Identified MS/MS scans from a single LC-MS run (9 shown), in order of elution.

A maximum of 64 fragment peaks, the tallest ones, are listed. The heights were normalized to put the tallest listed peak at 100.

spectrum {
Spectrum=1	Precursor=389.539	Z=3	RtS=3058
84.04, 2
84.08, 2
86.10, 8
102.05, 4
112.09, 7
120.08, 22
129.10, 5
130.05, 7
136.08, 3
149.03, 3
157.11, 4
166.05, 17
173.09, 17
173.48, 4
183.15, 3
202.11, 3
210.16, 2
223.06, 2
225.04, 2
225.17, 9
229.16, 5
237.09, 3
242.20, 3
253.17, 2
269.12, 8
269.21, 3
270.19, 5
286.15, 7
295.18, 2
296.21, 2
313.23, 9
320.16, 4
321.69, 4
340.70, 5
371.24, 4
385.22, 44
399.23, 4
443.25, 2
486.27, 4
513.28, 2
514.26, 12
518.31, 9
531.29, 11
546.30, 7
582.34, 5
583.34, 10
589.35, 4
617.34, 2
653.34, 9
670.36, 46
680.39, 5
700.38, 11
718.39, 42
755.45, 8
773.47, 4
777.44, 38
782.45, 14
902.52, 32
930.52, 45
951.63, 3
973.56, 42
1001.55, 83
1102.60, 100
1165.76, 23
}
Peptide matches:
#1 RLDERIFAM[Oxidation] (99%)
Theoretical neutral mass: 1165.5914 Da
Backbone bonds with an ion: 6 of 8
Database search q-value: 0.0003
Peak identities: immonium E-H2O at 84.04 | immonium L/I at 86.10 | immonium E at 102.05 | immonium R-NH3 at 112.09 | immonium F at 120.08 | y1 at 166.05 | y2-CH4SO at 173.09 | y2 at 237.09 | a2 at 242.20 | b2-NH3 at 253.17 | b2 at 270.19 | y3-CH4SO at 320.16 | b3 at 385.22 | ERI internal at 399.23 | a4 at 486.27 | b4 at 514.26 | ERIF internal at 546.30 | y5-CH4SO at 589.35 | y5 at 653.34 | b5 at 670.36 | y6-CH4SO at 718.39 | a7 at 902.52 | b7 at 930.52 | a8 at 973.56 | b8 at 1001.55

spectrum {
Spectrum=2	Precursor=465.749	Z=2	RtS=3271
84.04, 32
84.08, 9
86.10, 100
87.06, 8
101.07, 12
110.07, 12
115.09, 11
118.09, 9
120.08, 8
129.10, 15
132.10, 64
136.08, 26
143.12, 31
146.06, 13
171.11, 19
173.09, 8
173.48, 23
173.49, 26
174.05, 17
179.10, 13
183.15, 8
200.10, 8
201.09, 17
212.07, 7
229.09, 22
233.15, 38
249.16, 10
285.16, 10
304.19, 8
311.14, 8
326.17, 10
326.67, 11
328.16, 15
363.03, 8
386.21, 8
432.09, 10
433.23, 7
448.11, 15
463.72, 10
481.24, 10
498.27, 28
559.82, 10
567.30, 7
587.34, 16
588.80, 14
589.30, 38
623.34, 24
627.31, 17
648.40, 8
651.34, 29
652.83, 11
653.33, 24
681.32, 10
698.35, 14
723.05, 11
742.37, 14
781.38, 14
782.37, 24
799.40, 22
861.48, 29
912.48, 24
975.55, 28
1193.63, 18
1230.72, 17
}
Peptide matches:
#1 AVNNVEATL (99%)
Theoretical neutral mass: 929.4818 Da
Backbone bonds with an ion: 6 of 8
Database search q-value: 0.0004
Peak identities: immonium E-H2O at 84.04 | immonium L/I at 86.10 | immonium N at 87.06 | y1 at 132.10 | a2 at 143.12 | b2 at 171.11 | y2 at 233.15 | b3 at 285.16 | y3 at 304.19 | VNN internal at 328.16 | y4 at 433.23 | b5-NH3 at 481.24 | b5 at 498.27 | b6 at 627.31 | b7-NH3 at 681.32 | b7 at 698.35 | y7-H2O at 742.37 | b8-H2O at 781.38 | b8-NH3 at 782.37 | b8 at 799.40

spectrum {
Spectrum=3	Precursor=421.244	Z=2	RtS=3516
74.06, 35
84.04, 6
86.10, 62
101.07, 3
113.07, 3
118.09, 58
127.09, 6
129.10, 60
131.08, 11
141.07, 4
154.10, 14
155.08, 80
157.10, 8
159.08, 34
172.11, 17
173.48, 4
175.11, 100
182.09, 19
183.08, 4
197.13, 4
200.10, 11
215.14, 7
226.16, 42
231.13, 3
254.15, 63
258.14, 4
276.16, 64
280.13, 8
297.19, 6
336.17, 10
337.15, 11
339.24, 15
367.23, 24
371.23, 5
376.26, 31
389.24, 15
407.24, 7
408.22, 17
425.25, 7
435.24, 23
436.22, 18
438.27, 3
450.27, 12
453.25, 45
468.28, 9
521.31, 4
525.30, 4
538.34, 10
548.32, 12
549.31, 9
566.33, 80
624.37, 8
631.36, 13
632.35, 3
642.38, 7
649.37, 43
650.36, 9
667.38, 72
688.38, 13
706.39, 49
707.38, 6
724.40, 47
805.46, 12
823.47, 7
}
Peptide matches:
#1 QAPGVITGV (99%)
Theoretical neutral mass: 840.4705 Da
Backbone bonds with an ion: 5 of 8
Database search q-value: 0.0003
Peak identities: immonium T at 74.06 | immonium Q-NH3 at 84.04 | immonium L/I at 86.10 | a1 at 101.07 | y1 at 118.09 | PG-CO internal at 127.09 | TG-CO internal at 131.08 | TG-H2O internal at 141.07 | PG internal at 155.08 | y2-H2O at 157.10 | TG internal at 159.08 | a2 at 172.11 | y2 at 175.11 | b2-H2O at 182.09 | b2-NH3 at 183.08 | IT-H2O internal at 197.13 | b2 at 200.10 | IT internal at 215.14 | PGV internal at 254.15 | y3-H2O at 258.14 | y3 at 276.16 | b3-NH3 at 280.13 | b4-H2O at 336.17 | b4-NH3 at 337.15 | PGVI internal at 367.23 | y4-H2O at 371.23 | y4 at 389.24 | a5 at 425.25 | b5-H2O at 435.24 | b5-NH3 at 436.22 | b5 at 453.25 | PGVIT internal at 468.28 | PGVITG internal at 525.30 | a6 at 538.34 | b6-H2O at 548.32 | b6-NH3 at 549.31 | b6 at 566.33 | y7-H2O at 624.37 | y7 at 642.38 | b7-H2O at 649.37 | b7 at 667.38 | b8-H2O at 706.39 | b8-NH3 at 707.38 | b8 at 724.40

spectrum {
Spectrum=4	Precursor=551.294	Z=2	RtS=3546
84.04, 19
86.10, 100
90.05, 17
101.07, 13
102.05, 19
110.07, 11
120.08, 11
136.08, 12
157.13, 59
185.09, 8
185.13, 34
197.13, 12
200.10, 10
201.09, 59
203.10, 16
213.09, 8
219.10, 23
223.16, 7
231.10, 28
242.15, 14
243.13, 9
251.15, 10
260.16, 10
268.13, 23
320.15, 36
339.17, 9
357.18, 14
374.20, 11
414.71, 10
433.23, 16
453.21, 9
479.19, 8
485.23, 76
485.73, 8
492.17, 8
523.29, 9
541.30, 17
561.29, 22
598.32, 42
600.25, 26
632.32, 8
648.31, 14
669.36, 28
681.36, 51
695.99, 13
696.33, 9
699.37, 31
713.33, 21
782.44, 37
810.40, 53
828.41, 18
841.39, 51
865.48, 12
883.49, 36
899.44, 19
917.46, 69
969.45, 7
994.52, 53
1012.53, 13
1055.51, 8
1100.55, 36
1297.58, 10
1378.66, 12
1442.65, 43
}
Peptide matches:
#1 ALPSTAQITEA (99%)
Theoretical neutral mass: 1100.5714 Da
Backbone bonds with an ion: 7 of 10
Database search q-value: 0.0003
Peak identities: immonium L/I at 86.10 | y1 at 90.05 | immonium Q at 101.07 | immonium E at 102.05 | a2 at 157.13 | PS internal at 185.09 | b2 at 185.13 | AQ internal at 200.10 | y2-H2O at 201.09 | TE-CO internal at 203.10 | TE-H2O internal at 213.09 | y2 at 219.10 | TE internal at 231.10 | QI internal at 242.15 | y3 at 320.15 | PSTA internal at 357.18 | y4 at 433.23 | PSTAQ internal at 485.23 | b6-H2O at 523.29 | b6 at 541.30 | y5 at 561.29 | PSTAQI internal at 598.32 | y6 at 632.32 | b7 at 669.36 | b8 at 782.44 | b9-H2O at 865.48 | b9 at 883.49 | y9-H2O at 899.44 | y9 at 917.46 | b10-H2O at 994.52 | b10 at 1012.53
Further peaks fit a co-eluting peptide: HLSDM[Oxidation]LQQL/2 at m/z 550.78, with b2 at 251.15 | y2 at 260.16 | b4 at 453.21 | b5 at 600.25 | b6 at 713.33 | b7 at 841.39

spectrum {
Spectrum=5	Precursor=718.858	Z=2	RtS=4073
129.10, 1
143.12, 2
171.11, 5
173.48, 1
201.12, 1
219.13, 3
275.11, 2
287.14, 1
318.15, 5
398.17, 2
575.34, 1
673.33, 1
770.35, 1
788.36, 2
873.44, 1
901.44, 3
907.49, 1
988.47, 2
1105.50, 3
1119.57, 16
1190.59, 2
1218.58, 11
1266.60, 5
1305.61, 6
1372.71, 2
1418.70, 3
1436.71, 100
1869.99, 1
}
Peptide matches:
#1 AVM[Oxidation]PDGQFKDISL (99%)
Theoretical neutral mass: 1435.7017 Da
Backbone bonds with an ion: 7 of 12
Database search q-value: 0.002
Peak identities: a2 at 143.12 | b2 at 171.11 | y2-H2O at 201.12 | y2 at 219.13 | b3 at 318.15 | PDGQ internal at 398.17 | y5 at 575.34 | PDGQFK internal at 673.33 | y8 at 907.49 | b10 at 1105.50 | y10 at 1119.57 | a11 at 1190.59 | b11 at 1218.58 | y11 at 1266.60 | b12 at 1305.61 | p at 1436.71

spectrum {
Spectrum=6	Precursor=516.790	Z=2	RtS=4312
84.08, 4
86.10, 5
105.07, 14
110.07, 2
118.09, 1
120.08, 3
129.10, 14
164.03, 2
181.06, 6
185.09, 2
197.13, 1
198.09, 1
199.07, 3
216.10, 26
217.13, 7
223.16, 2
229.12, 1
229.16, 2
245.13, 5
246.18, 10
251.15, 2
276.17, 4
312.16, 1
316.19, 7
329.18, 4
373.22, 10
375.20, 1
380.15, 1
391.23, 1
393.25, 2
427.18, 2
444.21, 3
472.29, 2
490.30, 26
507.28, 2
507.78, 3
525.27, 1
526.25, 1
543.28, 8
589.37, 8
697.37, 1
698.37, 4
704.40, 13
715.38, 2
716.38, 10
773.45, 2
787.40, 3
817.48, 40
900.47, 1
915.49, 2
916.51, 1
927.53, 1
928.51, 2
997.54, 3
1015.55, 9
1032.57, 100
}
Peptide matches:
#1 SQLDVPFKV (99%)
Theoretical neutral mass: 1031.5651 Da
Backbone bonds with an ion: 7 of 8
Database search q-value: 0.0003
Peak identities: immonium K-NH3 at 84.08 | immonium L/I at 86.10 | y1 at 118.09 | immonium F at 120.08 | VP internal at 197.13 | b2-H2O at 198.09 | b2-NH3 at 199.07 | b2 at 216.10 | PF-CO internal at 217.13 | LD internal at 229.12 | y2-NH3 at 229.16 | PF internal at 245.13 | y2 at 246.18 | FK internal at 276.17 | b3-NH3 at 312.16 | b3 at 329.18 | PFK internal at 373.22 | y3 at 393.25 | b4-NH3 at 427.18 | b4 at 444.21 | y4-H2O at 472.29 | y4 at 490.30 | p-H2O^2+ at 507.78 | b5-H2O at 525.27 | b5-NH3 at 526.25 | b5 at 543.28 | y5 at 589.37 | y6 at 704.40 | b7 at 787.40 | y7 at 817.48 | b8 at 915.49 | y8-H2O at 927.53 | y8-NH3 at 928.51 | p at 1032.57

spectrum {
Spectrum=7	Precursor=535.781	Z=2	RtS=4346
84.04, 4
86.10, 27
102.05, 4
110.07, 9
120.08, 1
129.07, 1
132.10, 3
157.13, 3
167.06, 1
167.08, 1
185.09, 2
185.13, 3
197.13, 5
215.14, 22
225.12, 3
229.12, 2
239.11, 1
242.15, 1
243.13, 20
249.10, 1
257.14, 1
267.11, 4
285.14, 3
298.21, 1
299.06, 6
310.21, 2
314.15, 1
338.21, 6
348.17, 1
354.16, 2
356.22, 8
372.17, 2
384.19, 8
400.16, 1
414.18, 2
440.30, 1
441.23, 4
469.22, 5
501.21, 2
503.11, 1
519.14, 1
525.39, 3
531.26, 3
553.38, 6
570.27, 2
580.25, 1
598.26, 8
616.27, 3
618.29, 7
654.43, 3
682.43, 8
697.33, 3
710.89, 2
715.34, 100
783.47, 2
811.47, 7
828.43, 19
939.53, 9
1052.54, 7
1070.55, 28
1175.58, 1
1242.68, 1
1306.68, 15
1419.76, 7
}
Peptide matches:
#1 ELLPSFHEV (99%)
Theoretical neutral mass: 1069.5444 Da
Backbone bonds with an ion: 5 of 8
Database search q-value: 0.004
Peak identities: immonium E-H2O at 84.04 | immonium L/I at 86.10 | a1 at 102.05 | immonium H at 110.07 | immonium F at 120.08 | PS-H2O internal at 167.08 | PS internal at 185.09 | a2 at 215.14 | b2-H2O at 225.12 | y2-H2O at 229.12 | HE-CO internal at 239.11 | b2 at 243.13 | HE-H2O internal at 249.10 | FH-CO internal at 257.14 | HE internal at 267.11 | FH internal at 285.14 | b3-H2O at 338.21 | SFH-H2O internal at 354.16 | b3 at 356.22 | SFH internal at 372.17 | y3 at 384.19 | FHE internal at 414.18 | PSFH internal at 469.22 | SFHE internal at 501.21 | y4 at 531.26 | PSFHE internal at 598.26 | y5 at 618.29 | y6-H2O at 697.33 | y6 at 715.34 | y7 at 828.43 | p at 1070.55

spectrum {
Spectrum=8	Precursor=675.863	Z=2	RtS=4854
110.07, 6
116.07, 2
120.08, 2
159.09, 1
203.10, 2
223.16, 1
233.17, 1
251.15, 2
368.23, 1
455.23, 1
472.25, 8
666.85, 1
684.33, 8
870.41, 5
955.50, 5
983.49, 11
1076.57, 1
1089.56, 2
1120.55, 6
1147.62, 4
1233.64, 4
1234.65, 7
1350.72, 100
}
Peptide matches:
#1 RLSDPDWIHLV (99%)
Theoretical neutral mass: 1349.7092 Da
Backbone bonds with an ion: 6 of 10
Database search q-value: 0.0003
Peak identities: immonium H at 110.07 | immonium W at 159.09 | y3 at 368.23 | b4-NH3 at 455.23 | b4 at 472.25 | p-H2O^2+ at 666.85 | b6 at 684.33 | b7 at 870.41 | a8 at 955.50 | b8 at 983.49 | b9 at 1120.55 | b10 at 1233.64 | p at 1350.72

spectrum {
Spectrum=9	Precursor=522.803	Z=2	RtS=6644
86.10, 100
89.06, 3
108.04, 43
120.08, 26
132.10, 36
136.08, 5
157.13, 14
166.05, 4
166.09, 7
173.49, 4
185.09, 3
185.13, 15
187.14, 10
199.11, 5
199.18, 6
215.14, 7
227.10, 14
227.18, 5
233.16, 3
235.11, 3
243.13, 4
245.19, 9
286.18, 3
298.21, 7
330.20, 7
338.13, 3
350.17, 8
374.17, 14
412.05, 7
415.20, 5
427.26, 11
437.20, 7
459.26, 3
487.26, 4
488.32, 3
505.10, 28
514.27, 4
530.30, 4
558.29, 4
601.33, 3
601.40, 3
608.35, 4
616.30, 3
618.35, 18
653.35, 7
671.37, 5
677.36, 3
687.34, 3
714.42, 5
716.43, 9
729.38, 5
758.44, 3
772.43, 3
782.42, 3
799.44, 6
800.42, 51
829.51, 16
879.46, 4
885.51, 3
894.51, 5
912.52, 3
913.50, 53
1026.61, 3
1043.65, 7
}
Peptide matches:
#1 ALLEPEFIL (99%)
Theoretical neutral mass: 1043.5903 Da
Backbone bonds with an ion: 6 of 8
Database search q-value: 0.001
Peak identities: immonium L/I at 86.10 | immonium F at 120.08 | y1 at 132.10 | a2 at 157.13 | b2 at 185.13 | EP-CO internal at 199.11 | LE-CO internal at 215.14 | EP internal at 227.10 | y2-H2O at 227.18 | LE internal at 243.13 | y2 at 245.19 | b3 at 298.21 | PEF internal at 374.17 | b4 at 427.26 | PEFI internal at 487.26 | y5 at 618.35 | b6 at 653.35 | y6-H2O at 729.38 | a7 at 772.43 | b7 at 800.42 | a8 at 885.51 | b8 at 913.50

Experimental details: Organism(s): Homo sapiens. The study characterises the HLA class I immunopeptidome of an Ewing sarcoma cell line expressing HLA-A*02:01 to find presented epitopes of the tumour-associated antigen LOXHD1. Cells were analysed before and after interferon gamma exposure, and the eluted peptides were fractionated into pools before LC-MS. Recorded for this sample: run type: fraction series; strain: SK-N-MC expressing HLA-A*02:01; material: cells; health: Ewing sarcoma; treatment: untreated; extract: HLA class I peptides (bb7.2 immunoprecipitation); fraction: 5. The experiment did not involve protease digestion of the sample. Measurements were performed with Orbitrap Fusion as the instrument.